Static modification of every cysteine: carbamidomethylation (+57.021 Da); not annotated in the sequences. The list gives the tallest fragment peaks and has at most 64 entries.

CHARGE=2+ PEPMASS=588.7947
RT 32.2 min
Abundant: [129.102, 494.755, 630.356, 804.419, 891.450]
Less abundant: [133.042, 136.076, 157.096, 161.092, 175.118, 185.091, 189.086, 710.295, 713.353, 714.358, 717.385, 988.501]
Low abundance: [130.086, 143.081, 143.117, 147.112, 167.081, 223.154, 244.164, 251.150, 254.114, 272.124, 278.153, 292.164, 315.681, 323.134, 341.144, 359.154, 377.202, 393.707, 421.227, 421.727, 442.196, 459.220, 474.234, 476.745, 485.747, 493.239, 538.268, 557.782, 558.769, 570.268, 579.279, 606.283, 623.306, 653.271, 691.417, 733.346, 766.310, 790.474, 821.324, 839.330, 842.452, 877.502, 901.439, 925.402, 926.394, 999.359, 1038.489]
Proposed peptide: TSPSSSPASLSR
Posterior probability: 0.99
Next best: -
Formula: C47H81N15O20
Calculated monoisotopic mass: 1175.5782 Da
Share of listed intensity explained: 59%
Bonds covered: 7 of 11
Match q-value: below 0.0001
Measured neutral mass: 1175.575 Da
Interpreted peaks:
y10^2	494.755
y6	630.356
y9	891.450
y8	804.419
y10	988.501
internal SP	185.091
y7	717.385
internal SP-CO	157.096
a2	161.092
b2	189.086
y1	175.118
y10-H2O^2	485.747
internal SPS-H2O	254.114
internal SPSS	359.154
y6^2	315.681
internal SPS	272.124
y11^2	538.268
internal SP-H2O	167.081
y8-H2O^2	393.707
b5-H2O	442.196

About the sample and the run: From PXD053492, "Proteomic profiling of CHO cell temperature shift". Biological source: Cricetulus griseus. Sample conditions: strain: CHO-K1 (monoclonal antibody producing); material: cells; medium: SFM-II; treatment: temperature shift to 31 °C. The digest was prepared with trypsin. Instrument = Orbitrap Eclipse; fragmentation = HCD.